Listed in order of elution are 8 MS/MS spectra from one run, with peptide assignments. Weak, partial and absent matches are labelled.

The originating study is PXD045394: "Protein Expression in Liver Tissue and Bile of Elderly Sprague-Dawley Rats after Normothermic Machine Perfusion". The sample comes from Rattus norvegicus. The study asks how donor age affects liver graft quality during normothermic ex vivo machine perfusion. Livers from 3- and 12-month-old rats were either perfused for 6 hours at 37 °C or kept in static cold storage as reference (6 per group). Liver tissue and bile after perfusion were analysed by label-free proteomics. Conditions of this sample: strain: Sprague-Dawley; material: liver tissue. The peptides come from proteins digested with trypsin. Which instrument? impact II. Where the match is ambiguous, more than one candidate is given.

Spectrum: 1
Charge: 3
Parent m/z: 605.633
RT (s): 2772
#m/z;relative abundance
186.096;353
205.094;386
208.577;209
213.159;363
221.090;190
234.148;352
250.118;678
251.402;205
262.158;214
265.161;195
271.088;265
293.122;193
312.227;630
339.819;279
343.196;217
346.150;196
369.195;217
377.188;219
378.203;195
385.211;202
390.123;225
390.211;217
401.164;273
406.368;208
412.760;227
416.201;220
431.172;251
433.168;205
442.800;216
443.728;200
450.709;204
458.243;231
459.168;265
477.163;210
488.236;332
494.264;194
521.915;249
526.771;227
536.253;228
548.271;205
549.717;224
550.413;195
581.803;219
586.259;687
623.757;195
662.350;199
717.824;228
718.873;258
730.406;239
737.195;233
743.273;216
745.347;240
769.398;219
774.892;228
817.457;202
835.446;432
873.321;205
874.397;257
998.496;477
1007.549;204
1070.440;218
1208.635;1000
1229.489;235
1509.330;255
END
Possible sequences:
  NYTDVYDKNNLLTNK, probability 60%
Explained peaks: a2 = 250.118; y12(2+) = 718.873; y13(2+) = 769.398; y6-NH3(2+) = 343.196; b4-NH3 = 477.163

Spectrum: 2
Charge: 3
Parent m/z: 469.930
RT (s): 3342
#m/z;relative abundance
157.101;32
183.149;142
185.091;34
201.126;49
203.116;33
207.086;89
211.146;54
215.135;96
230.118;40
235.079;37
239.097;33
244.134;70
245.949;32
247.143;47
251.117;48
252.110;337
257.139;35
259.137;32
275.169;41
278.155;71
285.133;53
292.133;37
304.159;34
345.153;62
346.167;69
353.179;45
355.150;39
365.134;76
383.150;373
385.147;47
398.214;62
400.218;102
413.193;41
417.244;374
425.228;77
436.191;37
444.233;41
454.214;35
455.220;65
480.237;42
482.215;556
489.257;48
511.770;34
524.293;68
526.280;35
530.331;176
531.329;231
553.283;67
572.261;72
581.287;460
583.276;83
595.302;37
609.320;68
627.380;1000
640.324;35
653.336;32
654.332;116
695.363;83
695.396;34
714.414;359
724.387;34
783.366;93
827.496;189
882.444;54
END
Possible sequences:
  HNMVVISPILER, probability 99%
Explained peaks: y5 = 627.380; b4 = 482.215; b5 = 581.287; y3 = 417.244; b3 = 383.150; y6 = 714.414; b2 = 252.110; y7 = 827.496; y4 = 530.331; int PI-CO = 183.149; y3-NH3 = 400.218; b3-H2O = 365.134; int PI = 211.146; a3 = 355.150; b2-NH3 = 235.079; y2 = 304.159; int SP = 185.091

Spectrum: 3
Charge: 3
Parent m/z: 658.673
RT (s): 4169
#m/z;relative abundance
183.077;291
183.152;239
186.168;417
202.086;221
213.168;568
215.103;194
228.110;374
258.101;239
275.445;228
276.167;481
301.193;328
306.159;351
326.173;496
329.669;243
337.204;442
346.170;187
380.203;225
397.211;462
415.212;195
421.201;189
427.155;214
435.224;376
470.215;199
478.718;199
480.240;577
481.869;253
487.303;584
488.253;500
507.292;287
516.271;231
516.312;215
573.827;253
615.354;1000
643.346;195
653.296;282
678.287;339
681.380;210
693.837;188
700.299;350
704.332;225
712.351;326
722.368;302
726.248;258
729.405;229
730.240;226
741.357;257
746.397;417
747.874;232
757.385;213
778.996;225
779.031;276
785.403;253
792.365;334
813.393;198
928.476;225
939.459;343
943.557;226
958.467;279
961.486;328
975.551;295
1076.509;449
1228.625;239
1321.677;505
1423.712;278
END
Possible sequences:
  VLSYAPGPLDTNMQQLAR, probability 90%
Explained peaks: y5 = 615.354; y4 = 487.303; y9 = 1076.509; y6 = 746.397; y8 = 961.486; y13-NH3(2+) = 712.351; y13-NH3 = 1423.712; b12 = 1228.625; y14-NH3(2+) = 747.874

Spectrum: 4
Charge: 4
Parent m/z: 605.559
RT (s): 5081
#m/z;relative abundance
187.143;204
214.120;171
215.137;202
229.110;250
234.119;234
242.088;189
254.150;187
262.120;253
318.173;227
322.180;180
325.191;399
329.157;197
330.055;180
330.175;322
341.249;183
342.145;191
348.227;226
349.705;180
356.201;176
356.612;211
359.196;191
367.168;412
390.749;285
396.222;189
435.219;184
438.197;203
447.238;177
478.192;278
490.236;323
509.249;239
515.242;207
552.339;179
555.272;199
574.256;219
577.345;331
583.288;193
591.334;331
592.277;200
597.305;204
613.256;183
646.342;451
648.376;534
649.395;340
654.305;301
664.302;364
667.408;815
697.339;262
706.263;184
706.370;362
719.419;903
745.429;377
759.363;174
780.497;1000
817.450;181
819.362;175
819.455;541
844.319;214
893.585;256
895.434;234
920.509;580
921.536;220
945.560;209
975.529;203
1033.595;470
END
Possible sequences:
  ASYISSAQLDQPDPGAVAAAAIFR, probability 60%
Explained peaks: y7 = 719.419; y6 = 648.376; y5 = 577.345; b4 = 435.219

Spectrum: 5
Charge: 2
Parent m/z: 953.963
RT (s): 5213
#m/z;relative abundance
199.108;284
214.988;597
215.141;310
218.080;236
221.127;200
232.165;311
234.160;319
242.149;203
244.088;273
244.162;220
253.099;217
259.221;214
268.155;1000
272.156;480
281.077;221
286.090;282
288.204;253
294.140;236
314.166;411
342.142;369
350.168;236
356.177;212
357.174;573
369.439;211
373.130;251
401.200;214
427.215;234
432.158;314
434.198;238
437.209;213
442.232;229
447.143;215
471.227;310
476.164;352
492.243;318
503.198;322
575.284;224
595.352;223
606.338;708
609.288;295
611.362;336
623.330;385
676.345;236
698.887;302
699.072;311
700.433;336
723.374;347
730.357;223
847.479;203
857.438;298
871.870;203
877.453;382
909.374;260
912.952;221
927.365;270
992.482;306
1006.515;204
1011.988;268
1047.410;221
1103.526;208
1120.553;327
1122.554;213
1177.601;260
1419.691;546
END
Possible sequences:
  EALSSWLQDGVDGFQVR, probability 90%
Explained peaks: y5 = 606.338; y12 = 1419.691; b3 = 314.166; y8 = 877.453; y10 = 1120.553; y9 = 992.482; b4 = 401.200; y10-NH3 = 1103.526

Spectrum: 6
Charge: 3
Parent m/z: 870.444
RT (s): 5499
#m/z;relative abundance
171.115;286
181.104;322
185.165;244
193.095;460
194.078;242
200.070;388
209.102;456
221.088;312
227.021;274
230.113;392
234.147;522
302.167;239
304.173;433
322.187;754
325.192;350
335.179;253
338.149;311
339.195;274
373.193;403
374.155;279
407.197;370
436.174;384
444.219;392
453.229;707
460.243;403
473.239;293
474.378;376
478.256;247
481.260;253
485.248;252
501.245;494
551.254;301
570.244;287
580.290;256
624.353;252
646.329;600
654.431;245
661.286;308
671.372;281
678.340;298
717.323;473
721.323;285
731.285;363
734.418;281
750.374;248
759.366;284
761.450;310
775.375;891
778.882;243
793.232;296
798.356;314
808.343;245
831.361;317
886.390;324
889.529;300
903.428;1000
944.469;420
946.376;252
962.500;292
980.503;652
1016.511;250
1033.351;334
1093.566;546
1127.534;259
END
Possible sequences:
  GIVQNLHSMLPFQQLQEWGVER, probability 90%
Explained peaks: y7 = 903.428; y6 = 775.375; b9 = 980.503; y5 = 646.329; b10 = 1093.566; int PFQQ = 501.245; y4 = 460.243; y7-NH3 = 886.390; b9-H2O = 962.500; b2 = 171.115; y9-NH3 = 1127.534; y8 = 1016.511; y12-NH3(2+) = 750.374

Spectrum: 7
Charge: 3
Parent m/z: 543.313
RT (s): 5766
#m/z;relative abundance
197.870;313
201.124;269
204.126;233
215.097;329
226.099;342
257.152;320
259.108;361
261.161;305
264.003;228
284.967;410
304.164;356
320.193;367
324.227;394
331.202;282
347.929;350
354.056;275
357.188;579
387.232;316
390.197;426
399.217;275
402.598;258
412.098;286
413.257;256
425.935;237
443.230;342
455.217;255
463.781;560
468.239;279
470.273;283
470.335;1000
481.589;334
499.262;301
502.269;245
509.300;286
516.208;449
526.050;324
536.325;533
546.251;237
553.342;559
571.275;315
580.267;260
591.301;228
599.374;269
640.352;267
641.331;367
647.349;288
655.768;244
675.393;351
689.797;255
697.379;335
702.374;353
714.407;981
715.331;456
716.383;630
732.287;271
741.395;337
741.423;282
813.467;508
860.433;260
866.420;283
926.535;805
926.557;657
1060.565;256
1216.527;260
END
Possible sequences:
  GVSLTLMLVDEPLLK, probability 90%
Explained peaks: y4 = 470.335; y6 = 714.407; y8 = 926.557; y8(2+) = 463.781; b6-H2O = 553.342; y7 = 813.467; int PLL = 324.227; b7 = 702.374; y6-NH3 = 697.379; y5 = 599.374

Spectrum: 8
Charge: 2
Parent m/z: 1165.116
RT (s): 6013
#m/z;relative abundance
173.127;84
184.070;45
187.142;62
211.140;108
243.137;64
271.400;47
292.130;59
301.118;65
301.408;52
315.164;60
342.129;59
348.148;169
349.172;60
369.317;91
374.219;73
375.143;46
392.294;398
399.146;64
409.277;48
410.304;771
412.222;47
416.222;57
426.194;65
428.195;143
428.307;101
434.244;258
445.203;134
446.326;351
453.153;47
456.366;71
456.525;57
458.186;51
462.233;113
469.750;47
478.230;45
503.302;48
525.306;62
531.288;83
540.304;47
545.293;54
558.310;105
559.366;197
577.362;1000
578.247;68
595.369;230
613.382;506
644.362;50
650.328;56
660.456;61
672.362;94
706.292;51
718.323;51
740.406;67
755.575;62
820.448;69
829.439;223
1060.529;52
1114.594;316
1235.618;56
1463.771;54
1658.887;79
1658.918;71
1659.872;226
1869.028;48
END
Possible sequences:
  FSGGLPLPPSYVPVVLSELSDR, probability 60%
Explained peaks: y10 = 1114.594; y15(2+) = 829.439; b5 = 462.233; b7 = 672.362; y15-H2O(2+) = 820.448; b3 = 292.130; y13 = 1463.771